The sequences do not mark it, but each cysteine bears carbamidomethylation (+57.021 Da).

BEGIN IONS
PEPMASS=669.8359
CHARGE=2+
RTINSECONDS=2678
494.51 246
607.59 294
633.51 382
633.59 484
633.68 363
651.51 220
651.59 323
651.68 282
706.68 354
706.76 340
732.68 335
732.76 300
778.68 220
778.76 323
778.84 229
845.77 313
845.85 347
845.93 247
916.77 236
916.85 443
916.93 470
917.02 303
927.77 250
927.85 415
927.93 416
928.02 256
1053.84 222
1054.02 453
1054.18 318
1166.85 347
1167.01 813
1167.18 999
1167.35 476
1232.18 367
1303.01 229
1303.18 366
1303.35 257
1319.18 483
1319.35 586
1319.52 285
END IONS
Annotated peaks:
m/z 494.51: b5+
m/z 607.59: b6+
m/z 633.59: y7+
m/z 706.68: b7+
m/z 732.68: y8+
m/z 845.85: y9+
m/z 916.93: y10+
m/z 1054.02: y11+
m/z 1167.01: y12+
Match: GDIHALVGEN(deam)GAGK
P(correct): 40%
Close rivals: none of these (60%)
Neutral mass: 1337.657 Da

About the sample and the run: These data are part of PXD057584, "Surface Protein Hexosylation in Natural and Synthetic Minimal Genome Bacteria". Species in the dataset: Mycoplasmoides genitalium G37 and Mycoplasma mycoides subsp. capri str. GM12. Sample conditions: strain: JCVI-Syn3A; material: membrane-enriched cell fraction; genotype: synthetic minimal genome; medium: SP4 medium with 3 mg/mL maltose; time: stationary phase; extract: trypsin/Lys-C digest, C18 cleanup. Protease: trypsin. Source instrument: LTQ Orbitrap Velos Pro. The fragment scans are low resolution (about ±0.5 m/z).